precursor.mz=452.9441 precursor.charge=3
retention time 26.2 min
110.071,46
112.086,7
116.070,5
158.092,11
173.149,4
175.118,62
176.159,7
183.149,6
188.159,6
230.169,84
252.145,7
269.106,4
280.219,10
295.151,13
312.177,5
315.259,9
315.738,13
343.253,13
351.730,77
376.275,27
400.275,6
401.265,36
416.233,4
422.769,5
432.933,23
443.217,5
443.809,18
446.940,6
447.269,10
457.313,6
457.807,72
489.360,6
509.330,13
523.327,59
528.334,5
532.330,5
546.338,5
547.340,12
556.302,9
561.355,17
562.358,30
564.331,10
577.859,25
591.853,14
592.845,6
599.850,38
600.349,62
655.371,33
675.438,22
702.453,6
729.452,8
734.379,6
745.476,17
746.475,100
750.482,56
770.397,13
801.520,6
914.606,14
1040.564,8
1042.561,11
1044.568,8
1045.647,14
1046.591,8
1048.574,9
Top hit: (tmt)-K(tmt)DVLMHR (confidence 99%)
Modified residues: a TMT 6/10/11-plex tag on the N-terminus and a TMT 6/10/11-plex tag on K1
Chemical formula: C54[13C]8H107N15[15N]2O14S
Theoretical neutral mass: 1355.8113 Da
Mass error: -0.6 ppm
Explained intensity: 48%
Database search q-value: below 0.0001
Protein: Cytosolic non-specific dipeptidase (CNDP2, A0ABI7X4T6)
Location: 302-308
Precursor neutral mass: 1355.810 Da
Stretches of unproven order: none
Fragment assignments: 110.071 immonium H; 112.086 immonium R-NH3; 158.092 y1-NH3; 175.118 y1; 230.169 tag ion; 269.106 internal MH; 295.151 y2-NH3; 312.177 y2; 351.730 b2++; 401.265 b3++; 443.217 y3; 446.940 parent-H2O+++; 447.269 parent-NH3+++; 457.807 b4++; 523.327 b5++; 556.302 y4; 591.853 b6++; 655.371 y5; 702.453 b2; 770.397 y6; 801.520 b3; 914.606 b4; 1045.647 b5

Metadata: Sample organism: Felis catus. The sample: material: kidney cortex. Proteins were cut into peptides with trypsin. The spectra were recorded on Orbitrap Fusion Lumos.